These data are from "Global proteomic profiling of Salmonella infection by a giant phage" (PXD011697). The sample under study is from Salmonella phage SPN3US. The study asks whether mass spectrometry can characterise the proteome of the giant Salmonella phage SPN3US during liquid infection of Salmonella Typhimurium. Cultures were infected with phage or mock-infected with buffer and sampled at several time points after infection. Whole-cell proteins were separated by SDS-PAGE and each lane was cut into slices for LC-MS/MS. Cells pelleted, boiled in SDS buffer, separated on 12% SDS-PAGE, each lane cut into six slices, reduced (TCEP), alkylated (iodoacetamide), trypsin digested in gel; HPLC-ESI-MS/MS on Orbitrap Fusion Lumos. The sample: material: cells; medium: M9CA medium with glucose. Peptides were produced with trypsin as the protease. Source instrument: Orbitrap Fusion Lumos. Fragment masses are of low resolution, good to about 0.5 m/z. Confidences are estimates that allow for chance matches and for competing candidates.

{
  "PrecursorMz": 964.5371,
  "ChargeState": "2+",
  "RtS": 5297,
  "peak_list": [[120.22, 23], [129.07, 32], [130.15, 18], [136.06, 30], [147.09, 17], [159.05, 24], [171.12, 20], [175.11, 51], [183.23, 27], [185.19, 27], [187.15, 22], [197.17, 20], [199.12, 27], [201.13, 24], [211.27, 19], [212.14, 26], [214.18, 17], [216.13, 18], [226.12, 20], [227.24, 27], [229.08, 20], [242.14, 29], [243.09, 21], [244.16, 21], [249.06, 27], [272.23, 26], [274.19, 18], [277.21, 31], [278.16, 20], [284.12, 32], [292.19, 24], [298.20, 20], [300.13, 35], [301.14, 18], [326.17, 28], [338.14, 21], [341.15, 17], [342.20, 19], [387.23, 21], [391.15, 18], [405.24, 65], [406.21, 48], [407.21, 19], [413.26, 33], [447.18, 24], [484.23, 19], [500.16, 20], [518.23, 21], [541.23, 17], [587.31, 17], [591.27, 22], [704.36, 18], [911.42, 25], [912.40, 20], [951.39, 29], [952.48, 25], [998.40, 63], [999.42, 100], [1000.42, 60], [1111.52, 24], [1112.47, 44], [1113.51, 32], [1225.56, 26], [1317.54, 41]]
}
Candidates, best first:
1. LYQIWIIPQETGITPR, 0.99
Molecular formula: C91H142N22O24 | Error: +1.5 ppm | Matched intensity: 21% | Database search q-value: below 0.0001 | Neutral mass: 1927.060 Da | Order not fixed by the main ion series: L1-Y2, P8-T14
Fragment assignments:
* 136.06 = imm. Y
* 159.05 = imm. W
* 175.11 = y1
* 272.23 = y2
* 277.21 = b2
* 387.23 = b3-H2O
* 405.24 = b3
* 518.23 = b4
* 704.36 = b5
* 998.40 = y9
* 1111.52 = y10